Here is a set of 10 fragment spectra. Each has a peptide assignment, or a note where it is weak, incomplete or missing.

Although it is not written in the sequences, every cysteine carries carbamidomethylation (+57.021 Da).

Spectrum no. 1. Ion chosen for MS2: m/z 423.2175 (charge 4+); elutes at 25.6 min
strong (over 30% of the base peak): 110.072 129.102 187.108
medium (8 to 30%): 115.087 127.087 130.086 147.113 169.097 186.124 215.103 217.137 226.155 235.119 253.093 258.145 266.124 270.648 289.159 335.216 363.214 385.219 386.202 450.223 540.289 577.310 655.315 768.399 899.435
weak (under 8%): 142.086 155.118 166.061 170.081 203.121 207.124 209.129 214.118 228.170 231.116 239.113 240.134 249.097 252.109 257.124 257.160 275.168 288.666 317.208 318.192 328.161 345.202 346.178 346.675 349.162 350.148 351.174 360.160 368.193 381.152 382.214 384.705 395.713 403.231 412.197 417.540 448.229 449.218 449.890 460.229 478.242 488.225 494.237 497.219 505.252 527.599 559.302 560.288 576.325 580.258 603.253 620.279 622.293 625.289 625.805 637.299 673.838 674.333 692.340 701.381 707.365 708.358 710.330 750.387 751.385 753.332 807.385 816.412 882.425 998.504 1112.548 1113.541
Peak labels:
147.113	y1 +K
275.168	y2 +Q
403.231	y3 +Q
540.289	y4 +H
270.648	y4^2
655.315	y5 +D
328.161	y5^2
768.399	y6 +I
384.705	y6^2
899.435	y7 +M
450.223	y7^2
998.504	y8 +V
1112.548	y9 +N
673.838	y11^2 +PH
215.103	b2 +DV
577.310	b5 +KPH
289.159	b5^2
346.178	b6^2 +N
395.713	b7^2 +V
129.102	y1-H2O
130.086	y1-NH3
257.160	y2-H2O
258.145	y2-NH3
385.219	y3-H2O
386.202	y3-NH3
637.299	y5-H2O
750.387	y6-H2O
751.385	y6-NH3
882.425	y7-NH3
559.302	b5-H2O
560.288	b5-NH3
674.333	b6-NH3
187.108	a2
186.124	int. NV-CO
203.121	int. VM-CO
207.124	int. PH-CO
214.118	int. NV
226.155	int. KP
228.170	int. VK
231.116	int. VM
235.119	int. PH
252.109	int. HN
253.093	int. DH
257.124	int. QQ
266.124	int. HQ
349.162	int. PHN
351.174	int. HNV
360.160	int. MID
363.214	int. KPH
381.152	int. DHQ
448.229	int. PHNV
494.237	int. IDHQ
497.219	int. MIDH
110.072	Imm-H
1113.541	y9 iso1
Possible identities:
- DVKPHNVMIDHQQK as its M+1 isotope (prob. 0.75)
- DVKPHN[Deamidated]VMIDHQQK (prob. 0.10)
Either deamidation, or the instrument picked a heavier isotope.
Observed mass: 1688.841 Da (M+1 peak)

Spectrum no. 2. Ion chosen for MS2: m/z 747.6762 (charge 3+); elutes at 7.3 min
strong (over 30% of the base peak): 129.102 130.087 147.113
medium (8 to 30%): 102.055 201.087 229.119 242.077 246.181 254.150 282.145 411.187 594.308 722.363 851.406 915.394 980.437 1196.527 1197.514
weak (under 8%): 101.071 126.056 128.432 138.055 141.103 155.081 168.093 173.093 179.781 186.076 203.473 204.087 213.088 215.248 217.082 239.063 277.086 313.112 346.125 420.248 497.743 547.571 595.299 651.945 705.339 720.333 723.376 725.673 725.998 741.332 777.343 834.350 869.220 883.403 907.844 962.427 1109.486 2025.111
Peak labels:
147.113	y1 +K
246.181	y2 +V
420.248	y4 +SS
594.308	y6 +SS
722.363	y7 +Q
851.406	y8 +E
980.437	y9 +E
1109.486	y10 +E
1196.527	y11 +S
720.333	y13^2 +DK
777.343	y14^2 +N
201.087	b2 +Q[Deamidated]A
129.102	y1-H2O
130.087	y1-NH3
705.339	y7-NH3
962.427	y9-H2O
282.145	b3-H2O
411.187	b4-H2O
102.055	a1
173.093	a2
217.082	int. SE
229.119	int. VE
346.125	int. SEE
101.071	Imm-Q
Possible identities:
- Q[Deamidated]AVEMKNDKSEEEQSSSSVK (prob. 0.98)
Modified residues: deamidation on Q1
Mass error: -2.1 ppm
Matched intensity: 68%
Cleavages seen: 12 of 19
Observed mass: 2240.007 Da
Stretches of unproven order: Q1-A2, V3-K6, D8-K9

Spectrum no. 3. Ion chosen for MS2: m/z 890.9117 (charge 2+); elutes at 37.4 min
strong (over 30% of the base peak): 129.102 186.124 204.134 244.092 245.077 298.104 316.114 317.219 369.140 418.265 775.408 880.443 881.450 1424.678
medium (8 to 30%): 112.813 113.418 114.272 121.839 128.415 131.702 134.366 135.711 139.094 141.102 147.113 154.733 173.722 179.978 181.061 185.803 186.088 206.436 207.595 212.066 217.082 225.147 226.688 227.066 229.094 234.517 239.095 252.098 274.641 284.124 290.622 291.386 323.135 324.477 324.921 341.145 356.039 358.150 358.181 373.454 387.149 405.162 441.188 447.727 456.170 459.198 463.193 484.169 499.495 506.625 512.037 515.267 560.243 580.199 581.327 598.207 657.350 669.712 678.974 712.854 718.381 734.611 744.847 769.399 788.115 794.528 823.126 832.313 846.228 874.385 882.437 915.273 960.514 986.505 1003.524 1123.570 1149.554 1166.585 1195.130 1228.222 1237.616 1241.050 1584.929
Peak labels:
147.113	y1 +K
204.134	y2 +G
317.219	y3 +I
418.265	y4 +T
581.327	y5 +Y
718.381	y6 +H
775.408	y7 +G
1003.524	y9 +AR[Deamidated]
1166.585	y10 +Y
245.077	b2 +ED
316.114	b3 +A
387.149	b4 +A
129.102	y1-H2O
186.124	y2-H2O
986.505	y9-NH3
1149.554	y10-NH3
227.066	b2-H2O
298.104	b3-H2O
369.140	b4-H2O
484.169	b5-NH3
598.207	b6-NH3
832.313	b8-NH3
217.082	a2
186.088	int. AN
229.094	int. NN
358.150	int. GHY
459.198	int. GHYT
463.193	int. ANNY
Possible identities:
- EDAANNYAR[Deamidated]GHYTIGK (prob. 0.98)
Modified residues: citrullination on R9
Mass error: -4.9 ppm
Matched intensity: 48%
Cleavages seen: 12 of 15
Observed mass: 1779.809 Da
Stretches of unproven order: E1-D2, A8-R9

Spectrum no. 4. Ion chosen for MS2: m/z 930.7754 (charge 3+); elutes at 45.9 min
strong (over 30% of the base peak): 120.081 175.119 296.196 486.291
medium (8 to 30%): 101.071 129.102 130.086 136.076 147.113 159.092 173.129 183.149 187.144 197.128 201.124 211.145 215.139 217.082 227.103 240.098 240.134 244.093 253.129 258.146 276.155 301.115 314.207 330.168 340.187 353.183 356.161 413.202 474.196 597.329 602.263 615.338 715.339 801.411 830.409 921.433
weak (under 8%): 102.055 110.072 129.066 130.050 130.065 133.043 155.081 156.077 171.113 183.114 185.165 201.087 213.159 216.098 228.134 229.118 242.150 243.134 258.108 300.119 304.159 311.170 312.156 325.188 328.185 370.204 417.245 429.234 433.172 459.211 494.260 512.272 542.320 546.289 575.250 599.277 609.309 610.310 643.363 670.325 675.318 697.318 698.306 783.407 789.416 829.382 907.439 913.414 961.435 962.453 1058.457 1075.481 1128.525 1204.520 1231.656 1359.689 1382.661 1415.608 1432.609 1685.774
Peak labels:
147.113	y1 +K
276.155	y2 +E
486.291	y4 +PI
615.338	y5 +E
801.411	y6 +W
961.435	y7 +C
1075.481	y8 +N
1204.520	y9 +E
1432.609	y11 +NN
215.139	b2 +LT
314.207	b3 +V
542.320	b5 +ID
643.363	b6 +T
129.102	y1-H2O
130.086	y1-NH3
258.146	y2-H2O
597.329	y5-H2O
783.407	y6-H2O
1058.457	y8-NH3
197.128	b2-H2O
296.196	b3-H2O
187.144	a2
155.081	int. PG
173.129	int. TV-CO
183.114	int. TV-H2O
183.149	int. PI-CO
185.165	int. VI-CO
201.124	int. TV
211.145	int. PI
213.159	int. VI
216.098	int. DQ-CO
217.082	int. DT
227.103	int. EP
228.134	int. IN
229.118	int. ID
242.150	int. QI
243.134	int. IE
244.093	int. DQ
301.115	int. GDQ
312.156	int. IDT-H2O
328.185	int. VID
330.168	int. IDT
340.187	int. EPI
429.234	int. TVID
474.196	int. PGFGD
101.071	Imm-Q
102.055	Imm-E
120.081	Imm-F
133.043	Imm-C(cam)
159.092	Imm-W
Possible identities:
- LTVIDTPGFGDQINNENCWEPIEK as its M+1 isotope (prob. 0.90)
Modified residues: only the fixed ones
Matched intensity: 67%
Cleavages seen: 13 of 23
Observed mass: 2789.304 Da (M+1 peak)
Stretches of unproven order: L1-T2, I4-D5, P7-I13, P21-I22

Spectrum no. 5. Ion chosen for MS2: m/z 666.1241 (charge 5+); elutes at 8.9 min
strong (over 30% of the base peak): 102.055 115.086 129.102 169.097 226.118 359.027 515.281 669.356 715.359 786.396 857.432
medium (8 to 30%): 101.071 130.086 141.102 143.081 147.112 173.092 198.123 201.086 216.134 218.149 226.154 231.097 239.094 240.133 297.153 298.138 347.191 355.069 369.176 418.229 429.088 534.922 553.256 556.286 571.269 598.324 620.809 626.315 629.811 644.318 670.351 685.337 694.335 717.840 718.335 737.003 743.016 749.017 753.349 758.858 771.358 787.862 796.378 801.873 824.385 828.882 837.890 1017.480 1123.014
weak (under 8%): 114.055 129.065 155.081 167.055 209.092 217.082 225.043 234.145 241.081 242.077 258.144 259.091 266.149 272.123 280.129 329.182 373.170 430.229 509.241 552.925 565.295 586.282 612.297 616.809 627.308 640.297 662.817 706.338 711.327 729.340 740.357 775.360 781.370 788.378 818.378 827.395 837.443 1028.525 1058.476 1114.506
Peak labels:
147.112	y1 +K
218.149	y2 +A
347.191	y3 +E
418.229	y4 +A
515.281	y5 +P
644.318	y6 +E
715.359	y7 +A
786.396	y8 +A
857.432	y9 +A
258.144	b2 +EK
373.170	b3 +D
1028.525	b10
565.295	b11^2 +T
629.811	b12^2 +E
694.335	b13^2 +E
758.858	b14^2 +E
837.890	b16^2 +GT
1123.014	b21^2
749.017	b21^3
781.370	b22^3 +P
129.102	y1-H2O
130.086	y1-NH3
329.182	y3-H2O
626.315	y6-H2O
240.133	b2-H2O
556.286	b11-H2O^2
620.809	b12-H2O^2
685.337	b13-H2O^2
828.882	b16-H2O^2
1114.506	b21-NH3^2
102.055	a1
272.123	int. AAE
280.129	int. AEP-H2O
297.153	int. PQA
298.138	int. AEP
369.176	int. AAEP
571.269	int. PKESE
101.071	Imm-Q
Possible identities:
- EKDKKAEGAATEEEGTPKESEPQAAAEPAEAK (prob. 0.99)
Modified residues: none
Mass error: +1.3 ppm
Matched intensity: 49%
Cleavages seen: 19 of 31
Observed mass: 3325.584 Da
Stretches of unproven order: E1-K2, K4-A10, G15-T16, P17-E21
Probable second peptide in the scan: KTEAPAAPAAQETKSDGAPASDSKPGSSEAAPSSK [z=5] - y2 234.145, b4 430.229, b7 669.356, b9 837.443, y11 1017.480

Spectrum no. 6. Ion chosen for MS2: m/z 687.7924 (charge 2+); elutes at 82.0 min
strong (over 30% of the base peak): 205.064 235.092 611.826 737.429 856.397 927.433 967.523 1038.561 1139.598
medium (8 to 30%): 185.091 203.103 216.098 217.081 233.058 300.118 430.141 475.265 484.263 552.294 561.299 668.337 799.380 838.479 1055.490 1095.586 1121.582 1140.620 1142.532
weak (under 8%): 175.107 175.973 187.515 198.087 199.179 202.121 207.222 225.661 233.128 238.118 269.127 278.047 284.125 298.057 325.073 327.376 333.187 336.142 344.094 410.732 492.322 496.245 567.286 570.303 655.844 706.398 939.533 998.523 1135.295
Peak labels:
333.187	y3 +GTR
496.245	y4 +Y
567.286	y5 +A
668.337	y6 +T
799.380	y7 +M
856.397	y8 +G
927.433	y9 +A
430.141	b4-H2O
Possible identities:
- CASQ[Deamidated]AGMTAYGTR (prob. 0.55)
- CASQAGMTAYGTR as its M+1 isotope (prob. 0.40)
Either deamidation, or the instrument picked a heavier isotope.
Observed mass: 1373.570 Da

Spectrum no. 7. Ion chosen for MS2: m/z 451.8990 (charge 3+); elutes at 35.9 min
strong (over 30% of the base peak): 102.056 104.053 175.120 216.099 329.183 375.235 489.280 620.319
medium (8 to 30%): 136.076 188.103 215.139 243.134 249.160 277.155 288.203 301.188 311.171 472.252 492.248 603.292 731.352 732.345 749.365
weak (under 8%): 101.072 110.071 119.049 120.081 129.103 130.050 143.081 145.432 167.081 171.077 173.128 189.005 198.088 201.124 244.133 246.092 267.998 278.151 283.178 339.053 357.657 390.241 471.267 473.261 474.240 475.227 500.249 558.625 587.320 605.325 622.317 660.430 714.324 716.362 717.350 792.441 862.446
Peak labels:
175.120	y1 +R
288.203	y2 +L
375.235	y3 +S
489.280	y4 +N
620.319	y5 +M
749.365	y6 +Q[Deamidated]
862.446	y7 +L
216.099	b2 +NT
329.183	b3 +L
492.248	b4 +Y
605.325	b5 +L
471.267	y4-H2O
472.252	y4-NH3
603.292	y5-NH3
731.352	y6-H2O
198.088	b2-H2O
311.171	b3-H2O
474.240	b4-H2O
587.320	b5-H2O
716.362	b6-H2O
717.350	b6-NH3
188.103	a2
301.188	a3
173.128	int. SL-CO
201.124	int. SL
215.139	int. TL
243.134	int. LQ[Deamidated]
246.092	int. MN
249.160	int. LY-CO
277.155	int. LY
390.241	int. LYL
104.053	Imm-M
136.076	Imm-Y
Possible identities:
- NTLYLQ[Deamidated]MNSLR (prob. 0.99)
Modified residues: deamidation on Q6
Mass error: -0.5 ppm
Matched intensity: 82%
Cleavages seen: 9 of 10
Observed mass: 1352.675 Da
Stretches of unproven order: N1-T2

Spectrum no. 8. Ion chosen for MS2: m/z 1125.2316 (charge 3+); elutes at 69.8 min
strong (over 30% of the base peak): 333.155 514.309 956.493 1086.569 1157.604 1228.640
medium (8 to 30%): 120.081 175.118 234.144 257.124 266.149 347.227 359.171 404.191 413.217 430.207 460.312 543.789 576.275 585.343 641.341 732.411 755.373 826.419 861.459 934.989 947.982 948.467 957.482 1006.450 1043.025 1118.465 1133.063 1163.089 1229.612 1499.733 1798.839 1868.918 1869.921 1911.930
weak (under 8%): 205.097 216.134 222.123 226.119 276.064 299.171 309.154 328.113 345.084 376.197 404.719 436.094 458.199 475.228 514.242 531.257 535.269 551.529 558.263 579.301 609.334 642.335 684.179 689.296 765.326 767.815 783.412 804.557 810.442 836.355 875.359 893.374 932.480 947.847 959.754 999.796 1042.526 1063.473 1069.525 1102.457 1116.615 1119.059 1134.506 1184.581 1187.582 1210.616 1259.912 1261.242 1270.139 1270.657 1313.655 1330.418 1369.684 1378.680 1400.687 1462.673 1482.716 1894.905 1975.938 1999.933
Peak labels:
175.118	y1 +R
514.309	y4 +PNK
585.343	y5 +A
732.411	y6 +F
861.459	y7 +E
932.480	y8 +A
1086.569	y10 +PG
543.789	y10^2
1157.604	y11 +A
579.301	y11^2
1228.640	y12 +A
956.493	y18^2
205.097	b2 +FG
333.155	b3 +Q
404.191	b4 +A
475.228	b5 +A
576.275	b6 +T
836.355	b8 +ME
893.374	b9 +G
1006.450	b10 +I
1063.473	b11 +G
1134.506	b12 +A
1462.673	b16
1069.525	y10-NH3
535.269	y10-NH3^2
1210.616	y12-H2O
1482.716	y14-NH3
947.982	y18-NH3^2
458.199	b5-NH3
558.263	b6-H2O
689.296	b7-H2O
875.359	b9-H2O
1229.612	b13-H2O
1184.581	b25-NH3^2
376.197	a4
226.119	int. APG
257.124	int. GQA
266.149	int. PPA
299.171	int. GIGA
413.217	int. PPAF
430.207	int. PAFN
120.081	Imm-F
Possible identities:
- FGQAATMEGIGAIGGTPPAFNR[Deamidated]AAPGAEFAPNKR (prob. 0.60)
- FGQAATMEGIGAIGGTPPAFN[Deamidated]RAAPGAEFAPNKR (prob. 0.35)
Too few site-determining ions to place the modification firmly.
Observed mass: 3372.673 Da

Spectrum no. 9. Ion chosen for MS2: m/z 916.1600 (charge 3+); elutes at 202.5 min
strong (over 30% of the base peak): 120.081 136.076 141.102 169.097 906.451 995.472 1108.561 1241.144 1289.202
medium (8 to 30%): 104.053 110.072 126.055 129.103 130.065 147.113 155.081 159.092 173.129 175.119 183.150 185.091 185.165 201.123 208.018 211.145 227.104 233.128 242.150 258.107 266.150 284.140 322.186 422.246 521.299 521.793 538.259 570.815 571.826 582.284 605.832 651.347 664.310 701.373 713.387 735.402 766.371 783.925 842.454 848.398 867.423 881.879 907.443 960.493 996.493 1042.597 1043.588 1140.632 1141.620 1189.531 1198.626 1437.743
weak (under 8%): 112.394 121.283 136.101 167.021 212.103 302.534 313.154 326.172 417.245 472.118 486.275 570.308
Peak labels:
175.119	y1 +R
322.186	y2 +F
538.259	y4 +SE
651.347	y5 +L
326.172	y5^2
766.371	y6 +D
867.423	y7 +T
995.472	y8 +Q
1108.561	y9 +L
1289.202	y24^2
169.097	b2 +AP
266.150	b3 +P
570.308	b12^2
605.832	b13^2 +A
141.102	a2
173.129	int. LS-CO
183.150	int. PL-CO
201.123	int. LS
211.145	int. PL
242.150	int. QL
110.072	Imm-H
120.081	Imm-F
Possible identities:
- APPPLAAALAHEAVSQLLQTDLSEFR as its M+1 isotope (prob. 0.90)
Modified residues: none
Matched intensity: 53%
Cleavages seen: 12 of 25
Observed mass: 2745.458 Da (M+1 peak)
Stretches of unproven order: A1-P2, P4-E12, V14-L17, S23-E24

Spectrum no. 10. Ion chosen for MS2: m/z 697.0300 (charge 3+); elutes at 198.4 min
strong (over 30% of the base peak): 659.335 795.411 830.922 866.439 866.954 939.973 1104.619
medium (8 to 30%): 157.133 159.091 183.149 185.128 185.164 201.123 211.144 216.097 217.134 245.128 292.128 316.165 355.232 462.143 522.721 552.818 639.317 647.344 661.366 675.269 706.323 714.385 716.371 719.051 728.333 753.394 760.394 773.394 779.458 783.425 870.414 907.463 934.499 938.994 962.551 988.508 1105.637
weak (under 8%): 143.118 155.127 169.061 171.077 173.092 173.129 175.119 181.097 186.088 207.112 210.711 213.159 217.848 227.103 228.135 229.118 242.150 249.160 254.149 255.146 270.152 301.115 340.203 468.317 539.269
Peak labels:
175.119	y1 +R
639.317	y11^2
795.411	y14^2 +AQI
830.922	y15^2 +A
866.439	y16^2 +A
939.973	y17^2 +F
988.508	y18^2 +P
659.335	y18^3
211.144	b2 +LP
255.146	y2-NH3
228.135	y4-NH3^2
340.203	b3-H2O
183.149	a2
316.165	int. PFA
Possible identities:
- LPFAAAQIGNSFRN[Deamidated]EISPR (prob. 0.55)
- LPFAAAQIGN[Deamidated]SFRNEISPR (prob. 0.35)
Too few site-determining ions to place the modification firmly.
Observed mass: 2088.068 Da

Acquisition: The specimen is from Homo sapiens. Peptides were generated by digestion with trypsin. Tandem mass spectra were obtained by HCD.